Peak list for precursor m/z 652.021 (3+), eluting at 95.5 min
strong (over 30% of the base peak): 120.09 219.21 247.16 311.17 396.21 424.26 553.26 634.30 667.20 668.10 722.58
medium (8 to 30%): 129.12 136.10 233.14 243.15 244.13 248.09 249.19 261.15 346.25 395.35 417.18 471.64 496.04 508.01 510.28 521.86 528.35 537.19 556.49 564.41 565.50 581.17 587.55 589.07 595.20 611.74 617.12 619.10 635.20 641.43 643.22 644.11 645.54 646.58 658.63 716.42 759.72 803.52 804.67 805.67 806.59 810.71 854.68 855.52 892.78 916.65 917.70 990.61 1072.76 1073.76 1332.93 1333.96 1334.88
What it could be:
1) VFVFEPYGVLSAHIFTK [0.99]
PTMs: none | Elemental formula: C97H140N20O23 | Calculated monoisotopic mass: 1953.0400 Da | Bonds covered: 9 of 16 | Species: Toxoplasma gondii
Ions assigned: imm. F (120.09), imm. Y (136.10), a2 (219.21), b2 (247.16), b3 (346.25), y3 (395.35), y10²⁺ or y14³⁺ (537.19), y5 (645.54), y12²⁺ (667.20), y6 (716.42), y13-H2O²⁺ (722.58), y7 (803.52), y7 13C (804.67), y15²⁺ (854.68), y8 (916.65), y10 (1072.76), y12 (1332.93), y12 13C (1333.96)

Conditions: organism=Toxoplasma gondii. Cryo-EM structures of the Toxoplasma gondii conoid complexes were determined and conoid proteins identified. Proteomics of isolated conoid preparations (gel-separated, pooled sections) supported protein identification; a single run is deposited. Protein cleavage by trypsin. Instrument of acquisition: Orbitrap Eclipse. Fragments were measured at unit resolution, so match them within 0.5 m/z.